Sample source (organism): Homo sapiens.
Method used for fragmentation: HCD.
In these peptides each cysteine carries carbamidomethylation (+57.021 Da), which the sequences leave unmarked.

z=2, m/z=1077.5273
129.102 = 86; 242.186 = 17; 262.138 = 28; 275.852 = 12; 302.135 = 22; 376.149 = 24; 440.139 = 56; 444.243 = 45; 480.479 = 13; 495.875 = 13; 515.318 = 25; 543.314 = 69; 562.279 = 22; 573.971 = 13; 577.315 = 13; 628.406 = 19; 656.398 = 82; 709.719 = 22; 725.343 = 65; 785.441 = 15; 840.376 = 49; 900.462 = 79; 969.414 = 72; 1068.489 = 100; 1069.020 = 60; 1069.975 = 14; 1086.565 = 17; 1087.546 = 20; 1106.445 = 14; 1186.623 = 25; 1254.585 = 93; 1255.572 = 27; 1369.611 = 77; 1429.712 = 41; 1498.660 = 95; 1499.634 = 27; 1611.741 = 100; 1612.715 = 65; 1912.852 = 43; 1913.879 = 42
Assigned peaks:
  262.138 y(2) +DK
  562.279 y(5) +NSV
  725.343 y(6) +Y
  840.376 y(7) +D
  969.414 y(8) +E
  1068.489 y(9) +V
  1254.585 y(11) +SV
  1369.611 y(12) +D
  1498.660 y(13) +E
  1611.741 y(14) +I
  1912.852 y(17) +SDV
  242.186 b(2) +KI
  444.243 b(4) +SD
  543.314 b(5) +V
  656.398 b(6) +I
  785.441 b(7) +E
  900.462 b(8) +D
  1086.565 b(10) +SV
  1429.712 b(13) +VED
  129.102 y(1)-H2O
  515.318 a(5)
  628.406 a(6)
  1069.020 precursor-NH3++
  302.135 int. SDV
Top hit: KISDVIEDSVVEDYNSVDK - 0.99
Modified residues: none
Mass error: +1.1 ppm
Matched intensity: 77%
Bonds covered: 12 of 18
Protein match: Pogo transposable element with ZNF domain (POGZ, Q7Z3K3)
Protein positions: 20-38
Residues whose order the peaks leave open: K1-I2, S3-D4, S9-V10, N15-V17, D18-K19